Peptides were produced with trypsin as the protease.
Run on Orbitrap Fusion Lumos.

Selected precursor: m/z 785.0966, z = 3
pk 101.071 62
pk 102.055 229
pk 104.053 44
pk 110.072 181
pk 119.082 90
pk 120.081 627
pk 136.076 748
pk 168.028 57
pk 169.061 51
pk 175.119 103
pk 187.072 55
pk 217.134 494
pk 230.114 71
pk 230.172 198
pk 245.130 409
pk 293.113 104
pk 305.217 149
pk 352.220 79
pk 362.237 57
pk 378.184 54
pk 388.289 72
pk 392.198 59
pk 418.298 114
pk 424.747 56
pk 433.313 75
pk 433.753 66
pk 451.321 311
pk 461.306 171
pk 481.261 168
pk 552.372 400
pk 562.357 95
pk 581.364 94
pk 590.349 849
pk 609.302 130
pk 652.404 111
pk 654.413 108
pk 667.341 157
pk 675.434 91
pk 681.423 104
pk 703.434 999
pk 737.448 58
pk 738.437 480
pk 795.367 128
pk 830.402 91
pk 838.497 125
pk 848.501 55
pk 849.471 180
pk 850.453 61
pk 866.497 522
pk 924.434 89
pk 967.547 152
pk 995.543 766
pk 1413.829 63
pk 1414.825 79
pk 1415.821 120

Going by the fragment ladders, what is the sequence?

With a charge of 3+, the precursor at m/z 785.0966 amounts to 2352.268 Da as a neutral molecule.

y series read C-terminus first; origin at water plus a proton (19.018):
y1 451.321: +432.303 = K(+304.21)
y2 552.372: +101.051 = T
y3 681.423: +129.051 = E
y4 738.437: +57.014 = G
y6 967.547: +229.110 = a gap consistent with Q + T
The gap from the last y ion to the whole peptide (MH+) is 1385.73, which corresponds to an unassigned stretch

b series, N-terminal end first, starting from the mass of a proton (1.007):
b1 362.237: +361.230 = G with the terminal +304.21
b2 461.306: +99.069 = V
b3 590.349: +129.043 = E
b4 703.434: +113.085 = L/I
b5 866.497: +163.063 = Y
b6 995.543: +129.046 = E

b 995.543 plus y 967.547 differs from the neutral mass plus two protons by 391.19 = an unassigned stretch

So far the sequence reads (+304.21)-GVELYE(391.19 Da)(229.110 Da)GETK(+304.21), with masses in place of the unread parts. L is written for L/I.

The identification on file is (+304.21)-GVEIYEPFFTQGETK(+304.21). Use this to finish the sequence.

Gap 391.19 -> PFF (391.190)
Gap 229.110 -> TQ (229.106)
Peptide mass: 2352.250 Da (calculated).

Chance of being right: 99%
Ion assignments: b4 703.434 | b3 590.349 | b6 995.543 | imm Y 136.076 | imm F 120.081 | b5 866.497 | int. PF-CO 217.134 | y4 738.437 | int. PF 245.130 | y2 552.372 | y1 451.321 | imm E 102.055 | y5-NH3 849.471 | b2 461.306 | y6 967.547 | intact tag 305.217 | int. YE 293.113 | y3 681.423 | a3 562.357 | a2 433.313 | int. TQ 230.114 | y5²⁺ 433.753 | imm Q 101.071 | int. PFF 392.198 | b1 362.237 | y5-H2O²⁺ 424.747 | int. GE 187.072 | int. GE-H2O 169.061